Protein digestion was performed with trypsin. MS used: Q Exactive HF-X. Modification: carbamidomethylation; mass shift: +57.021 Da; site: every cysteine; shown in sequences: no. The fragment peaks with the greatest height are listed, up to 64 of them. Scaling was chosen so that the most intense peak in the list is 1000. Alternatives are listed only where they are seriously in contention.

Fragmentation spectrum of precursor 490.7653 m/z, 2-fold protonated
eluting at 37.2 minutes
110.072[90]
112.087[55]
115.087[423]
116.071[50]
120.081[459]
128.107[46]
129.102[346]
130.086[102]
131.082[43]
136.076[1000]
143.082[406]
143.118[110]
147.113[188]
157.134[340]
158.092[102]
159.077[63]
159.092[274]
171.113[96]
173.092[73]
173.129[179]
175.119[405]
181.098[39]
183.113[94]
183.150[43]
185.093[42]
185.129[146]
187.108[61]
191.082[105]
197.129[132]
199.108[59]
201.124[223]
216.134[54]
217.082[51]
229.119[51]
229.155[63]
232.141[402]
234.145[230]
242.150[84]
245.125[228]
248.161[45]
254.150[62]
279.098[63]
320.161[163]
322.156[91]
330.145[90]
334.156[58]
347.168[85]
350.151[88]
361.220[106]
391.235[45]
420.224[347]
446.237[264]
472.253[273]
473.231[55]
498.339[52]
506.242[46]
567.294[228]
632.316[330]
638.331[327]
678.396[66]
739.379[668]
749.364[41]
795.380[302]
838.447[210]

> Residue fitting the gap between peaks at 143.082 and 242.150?
For a gap of 99.068, the match is valine (V), with residue mass 99.068.

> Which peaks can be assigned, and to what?
147.113: y1 +K
234.145: y2 +S
420.224: y3 +W
567.294: y4 +F
638.331: y5 +A
739.379: y6 +T
838.447: y7 +V
143.082: b2 +AA
242.150: b3 +V
129.102: y1-H2O
130.086: y1-NH3
216.134: y2-H2O
446.237: y8-H2O++
115.087: a2
320.161: int. TAF
506.242: int. TAFW
120.081: F immonium
159.092: W immonium

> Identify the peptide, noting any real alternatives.
AAVTAFWSK
Conf.: near certain
Alternatives: none found

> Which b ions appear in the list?
b2 and b3.

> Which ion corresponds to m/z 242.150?
At m/z 242.150 the ion is b3, which denotes the first 3 residues (AAV), charge 1+.

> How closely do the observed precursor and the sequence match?
Compared with the calculated m/z (490.7636), the error amounts to +3.4 ppm.